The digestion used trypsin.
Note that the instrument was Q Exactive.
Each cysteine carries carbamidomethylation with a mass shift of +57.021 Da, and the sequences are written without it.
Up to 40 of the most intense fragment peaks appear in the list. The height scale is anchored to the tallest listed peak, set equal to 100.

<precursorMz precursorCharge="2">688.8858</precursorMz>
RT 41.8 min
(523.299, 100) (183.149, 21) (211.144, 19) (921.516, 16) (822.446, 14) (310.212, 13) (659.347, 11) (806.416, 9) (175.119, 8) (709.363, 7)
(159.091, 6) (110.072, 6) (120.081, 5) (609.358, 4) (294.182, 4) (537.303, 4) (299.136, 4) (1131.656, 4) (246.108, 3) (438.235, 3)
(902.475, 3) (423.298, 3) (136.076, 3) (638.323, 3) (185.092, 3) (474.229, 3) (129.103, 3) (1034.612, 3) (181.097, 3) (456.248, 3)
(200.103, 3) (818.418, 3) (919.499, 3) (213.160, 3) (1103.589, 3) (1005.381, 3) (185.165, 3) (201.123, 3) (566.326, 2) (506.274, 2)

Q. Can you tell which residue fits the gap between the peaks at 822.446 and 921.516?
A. A gap of 99.070 fits valine (V), residue mass 99.068.

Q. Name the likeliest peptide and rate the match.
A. SGTPIVLADPPGPR
Conf.: 90%
Other candidates: nothing close

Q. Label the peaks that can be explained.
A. 175.119 -> y1, 183.149 -> PI-28 internal, 185.165 -> IV-28 internal, 211.144 -> PI internal, 213.160 -> IV internal, 246.108 -> b3, 310.212 -> PIV internal, 423.298 -> PIVL internal, 438.235 -> b5-18, 456.248 -> b5, 506.274 -> y5-17, 523.299 -> y5, 537.303 -> b6-18, 566.326 -> y11^2+, 609.358 -> PIVLAD internal, 638.323 -> y6, 709.363 -> y7, 822.446 -> y8, 921.516 -> y9, 1034.612 -> y10, 1131.656 -> y11